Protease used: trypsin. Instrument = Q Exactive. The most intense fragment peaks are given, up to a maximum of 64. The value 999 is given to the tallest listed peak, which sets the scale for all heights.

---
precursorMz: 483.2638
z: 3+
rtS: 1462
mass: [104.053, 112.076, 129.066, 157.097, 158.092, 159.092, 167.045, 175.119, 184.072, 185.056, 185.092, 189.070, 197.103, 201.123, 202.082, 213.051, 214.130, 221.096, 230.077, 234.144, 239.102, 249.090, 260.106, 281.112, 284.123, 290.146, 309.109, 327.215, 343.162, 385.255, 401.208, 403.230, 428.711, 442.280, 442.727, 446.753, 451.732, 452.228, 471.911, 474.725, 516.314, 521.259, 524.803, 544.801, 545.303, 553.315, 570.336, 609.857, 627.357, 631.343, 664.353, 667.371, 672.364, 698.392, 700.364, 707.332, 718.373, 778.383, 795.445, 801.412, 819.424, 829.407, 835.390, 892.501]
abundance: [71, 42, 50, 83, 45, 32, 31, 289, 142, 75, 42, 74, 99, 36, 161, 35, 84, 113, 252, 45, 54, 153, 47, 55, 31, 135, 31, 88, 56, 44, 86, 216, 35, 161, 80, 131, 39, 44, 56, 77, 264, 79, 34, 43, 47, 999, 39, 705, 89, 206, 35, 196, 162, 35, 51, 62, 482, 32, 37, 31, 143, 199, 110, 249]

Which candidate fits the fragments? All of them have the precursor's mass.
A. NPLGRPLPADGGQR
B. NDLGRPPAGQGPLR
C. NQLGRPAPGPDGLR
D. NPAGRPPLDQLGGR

B, i.e. NDLGRPPAGQGPLR. Per candidate, the matched b and y ions number 3 for A, 15 for B, 2 for C and 2 for D.

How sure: 99%
Peak labels: y1 = 175.119 | y3 = 385.255 | y4 = 442.280 | y5 = 570.336 | y6 = 627.357 | y7 = 698.392 | y8 = 795.445 | y9 = 892.501 | y9++ = 446.753 | y10++ = 524.803 | y11++ = 553.315 | y12++ = 609.857 | y13++ = 667.371 | b2 = 230.077 | b3 = 343.162 | y1-NH3 = 158.092 | y11-NH3++ = 544.801 | b2-NH3 = 213.051 | a2 = 202.082 | internal AG = 129.066 | internal GR = 214.130 | internal LGR = 327.215 | y11-NH3++ iso1 = 545.303
Likely co-fragmented peptide: M[Oxidation]TSDLIDR/2 at m/z 483.73, with b2 = 249.090 | y2 = 290.146 | y3 = 403.230 | y4 = 516.314 | y5 = 631.343 | y6 = 718.373 | y7 = 819.424